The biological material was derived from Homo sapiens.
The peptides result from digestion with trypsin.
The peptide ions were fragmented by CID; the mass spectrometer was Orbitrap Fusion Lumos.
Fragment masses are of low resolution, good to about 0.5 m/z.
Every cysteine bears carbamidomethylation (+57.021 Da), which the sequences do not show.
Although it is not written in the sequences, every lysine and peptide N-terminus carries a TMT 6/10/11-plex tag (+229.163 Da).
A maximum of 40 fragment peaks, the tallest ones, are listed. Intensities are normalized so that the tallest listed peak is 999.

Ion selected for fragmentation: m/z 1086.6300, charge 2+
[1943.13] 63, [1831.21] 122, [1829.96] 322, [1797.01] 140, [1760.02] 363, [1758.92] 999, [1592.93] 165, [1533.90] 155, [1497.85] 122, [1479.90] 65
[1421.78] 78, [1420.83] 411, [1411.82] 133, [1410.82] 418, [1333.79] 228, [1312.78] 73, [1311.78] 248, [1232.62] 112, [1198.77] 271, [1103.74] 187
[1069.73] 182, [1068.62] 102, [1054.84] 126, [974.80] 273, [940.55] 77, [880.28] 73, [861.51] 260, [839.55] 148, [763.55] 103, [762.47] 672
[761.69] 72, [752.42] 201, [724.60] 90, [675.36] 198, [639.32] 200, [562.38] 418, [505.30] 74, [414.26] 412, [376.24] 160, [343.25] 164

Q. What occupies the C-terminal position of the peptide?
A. K, lysine.

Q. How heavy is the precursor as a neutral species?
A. Neutral mass = 2 × (m/z − 1.00728) = 2171.245 Da.

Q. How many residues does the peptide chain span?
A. Its length is 16 residues.

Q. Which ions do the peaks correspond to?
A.
343.25  b1
376.24  y1
414.26  b2
505.30  y2
562.38  y3
639.32  b4
675.36  y4
724.60  a5
752.42  b5
762.47  y5
763.55  y5 isotope
839.55  b6
861.51  y6
880.28  y14^2
940.55  b7
974.80  y7
1069.73  b8
1103.74  y8
1198.77  b9
1232.62  y9
1311.78  b10
1312.78  b10 isotope
1333.79  y10
1410.82  b11
1411.82  b11 isotope
1420.83  y11
1421.78  y11 isotope
1479.90  b12-H2O
1497.85  b12
1533.90  y12
1592.93  b13-H2O
1758.92  y14
1760.02  y14 isotope
1797.01  b15
1829.96  y15

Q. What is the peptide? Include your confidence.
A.
1. IAPQLSTEELVSLGEK, firm, 99%